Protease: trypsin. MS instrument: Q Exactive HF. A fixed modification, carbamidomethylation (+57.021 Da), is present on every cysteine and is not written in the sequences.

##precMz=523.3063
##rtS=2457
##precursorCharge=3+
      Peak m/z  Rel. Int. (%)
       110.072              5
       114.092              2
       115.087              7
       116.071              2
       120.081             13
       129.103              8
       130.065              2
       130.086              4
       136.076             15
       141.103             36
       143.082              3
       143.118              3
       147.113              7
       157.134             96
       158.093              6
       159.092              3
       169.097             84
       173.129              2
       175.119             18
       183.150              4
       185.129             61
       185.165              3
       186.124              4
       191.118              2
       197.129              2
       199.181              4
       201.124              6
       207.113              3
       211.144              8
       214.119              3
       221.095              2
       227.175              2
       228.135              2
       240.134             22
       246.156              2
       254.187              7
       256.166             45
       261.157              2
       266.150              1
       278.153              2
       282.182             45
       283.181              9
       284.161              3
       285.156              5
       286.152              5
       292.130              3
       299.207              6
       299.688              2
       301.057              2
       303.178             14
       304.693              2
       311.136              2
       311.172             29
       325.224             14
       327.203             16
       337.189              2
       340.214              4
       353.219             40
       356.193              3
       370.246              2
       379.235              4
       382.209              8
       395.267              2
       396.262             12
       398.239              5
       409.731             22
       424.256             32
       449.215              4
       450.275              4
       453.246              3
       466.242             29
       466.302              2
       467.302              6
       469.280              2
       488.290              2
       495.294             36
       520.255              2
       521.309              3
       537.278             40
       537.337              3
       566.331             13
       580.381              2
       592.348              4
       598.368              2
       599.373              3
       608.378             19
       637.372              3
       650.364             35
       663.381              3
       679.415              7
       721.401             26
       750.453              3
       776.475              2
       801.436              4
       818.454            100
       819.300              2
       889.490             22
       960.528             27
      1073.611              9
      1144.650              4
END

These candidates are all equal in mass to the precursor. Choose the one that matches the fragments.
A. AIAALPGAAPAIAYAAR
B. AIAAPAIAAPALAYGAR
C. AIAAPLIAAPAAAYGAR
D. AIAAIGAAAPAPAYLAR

AIAAPAIAAPALAYGAR, candidate B. b and y ions matched in the spectrum: 6 for A, 21 for B, 11 for C and 5 for D.

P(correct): 0.99
Peak annotations: internal AA-CO = 115.087, Y immonium = 136.076, internal AP-CO = 141.103, internal AA = 143.082, a2 = 157.134, y1-NH3 = 158.093, internal AP = 169.097, y1 = 175.119, b2 = 185.129, internal YG = 221.095, internal AAP = 240.134, y2 = 246.156, b3 = 256.166, internal PAI = 282.182, y3-NH3 = 286.152, internal AYG = 292.130, a4 = 299.207, y3 = 303.178, internal AAPA = 311.172, b4 = 327.203, internal IAAP = 353.219, a5 = 396.262, y8^2 = 409.731, b5 = 424.256, y4-NH3 = 449.215, y4 = 466.242, a6 = 467.302, b6 = 495.294, y5-NH3 = 520.255, internal PAIAAP = 521.309, y5 = 537.278, a7 = 580.381, b7 = 608.378, y6 = 650.364, b8 = 679.415, y7 = 721.401, b9 = 750.453, y8 = 818.454, y9 = 889.490, y10 = 960.528, y11 = 1073.611, y12 = 1144.650